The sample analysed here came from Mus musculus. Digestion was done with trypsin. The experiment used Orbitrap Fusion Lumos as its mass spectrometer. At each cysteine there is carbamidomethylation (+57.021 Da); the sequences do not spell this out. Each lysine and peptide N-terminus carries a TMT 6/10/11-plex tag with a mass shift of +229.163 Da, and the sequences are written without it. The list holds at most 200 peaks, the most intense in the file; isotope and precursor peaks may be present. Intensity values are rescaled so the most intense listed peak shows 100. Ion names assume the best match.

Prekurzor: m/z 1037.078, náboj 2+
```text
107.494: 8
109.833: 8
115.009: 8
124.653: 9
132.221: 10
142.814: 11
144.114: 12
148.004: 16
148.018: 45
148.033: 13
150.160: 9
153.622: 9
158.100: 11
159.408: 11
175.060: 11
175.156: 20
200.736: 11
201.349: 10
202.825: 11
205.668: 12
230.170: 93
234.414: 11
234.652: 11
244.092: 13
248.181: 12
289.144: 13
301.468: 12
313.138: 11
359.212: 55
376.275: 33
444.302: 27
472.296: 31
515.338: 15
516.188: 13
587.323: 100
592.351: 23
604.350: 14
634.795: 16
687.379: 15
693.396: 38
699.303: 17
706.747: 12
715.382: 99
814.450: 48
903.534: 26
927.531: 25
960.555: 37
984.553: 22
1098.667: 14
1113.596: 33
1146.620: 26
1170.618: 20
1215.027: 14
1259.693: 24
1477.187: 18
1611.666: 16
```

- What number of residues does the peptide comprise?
  Length: 15 residues.

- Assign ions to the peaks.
  y1 (376.275), y3 (592.351), y4 (693.396), y6 (903.534), y7 (960.555), y9 (1146.620), y10 (1259.693), b1 (359.212), b2 (472.296), b3 (587.323), b4 (715.382), b5 (814.450), b6 (927.531), b7 (984.553), b8 (1113.596), b9 (1170.618), a2 (444.302), internal DQ (244.092), tag ion (230.170)

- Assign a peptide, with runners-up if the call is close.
  EIDQVLGEGPITSEK (confident)

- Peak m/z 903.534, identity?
  The peak at m/z 903.534 is y6: the last 6 residues (PITSEK), charge 1+.

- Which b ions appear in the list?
  b1, b2, b3, b4, b5, b6, b7, b8 and b9.

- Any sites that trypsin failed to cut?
  No missed cleavages.